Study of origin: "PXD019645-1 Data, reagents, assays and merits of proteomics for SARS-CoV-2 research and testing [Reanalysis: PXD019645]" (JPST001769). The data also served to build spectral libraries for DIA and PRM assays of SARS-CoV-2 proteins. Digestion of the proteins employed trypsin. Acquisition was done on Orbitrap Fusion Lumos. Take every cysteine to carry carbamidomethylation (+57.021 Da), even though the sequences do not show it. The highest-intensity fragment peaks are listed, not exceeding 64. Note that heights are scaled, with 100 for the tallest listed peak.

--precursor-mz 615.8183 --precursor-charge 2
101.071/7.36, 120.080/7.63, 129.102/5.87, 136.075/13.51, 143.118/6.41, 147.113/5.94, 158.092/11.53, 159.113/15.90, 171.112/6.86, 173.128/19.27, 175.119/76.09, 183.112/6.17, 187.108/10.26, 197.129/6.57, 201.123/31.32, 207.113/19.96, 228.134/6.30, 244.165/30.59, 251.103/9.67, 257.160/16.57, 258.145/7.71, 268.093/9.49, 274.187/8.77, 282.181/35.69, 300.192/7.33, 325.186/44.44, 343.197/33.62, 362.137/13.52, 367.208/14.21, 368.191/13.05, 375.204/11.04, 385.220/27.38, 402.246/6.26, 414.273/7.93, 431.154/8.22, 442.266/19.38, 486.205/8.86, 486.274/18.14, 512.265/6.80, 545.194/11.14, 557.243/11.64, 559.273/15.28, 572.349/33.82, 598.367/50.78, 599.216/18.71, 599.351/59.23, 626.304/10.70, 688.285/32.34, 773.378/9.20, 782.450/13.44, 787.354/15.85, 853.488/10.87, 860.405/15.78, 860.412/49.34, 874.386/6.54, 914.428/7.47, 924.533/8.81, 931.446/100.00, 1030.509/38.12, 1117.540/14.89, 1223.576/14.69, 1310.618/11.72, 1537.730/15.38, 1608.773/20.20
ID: LSVASFNHMPK
Probability correct: 99%
Next best: none in contention
Mods: none | Calculated monoisotopic mass: 1229.6227 Da | Mass error: -0.5 ppm | Explained intensity: 33% | Cleavages seen: 10 of 10 | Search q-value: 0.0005 | Neutral mass: 1229.622 Da
Fragment ions:
  120.08 imm. F
  129.10 y1-18
  147.11 y1
  173.13 a2
  183.11 b2-18
  201.12 b2
  244.17 y2
  258.15 internal-SVA
  282.18 b3-18
  300.19 b3
  375.20 y3
  486.21 internal-SFNH
  512.27 y4
  559.27 y10^2
  626.30 y5
  773.38 y6
  860.41 y7
  914.43 y8-17
  931.45 y8
  1030.51 y9
  1117.54 y10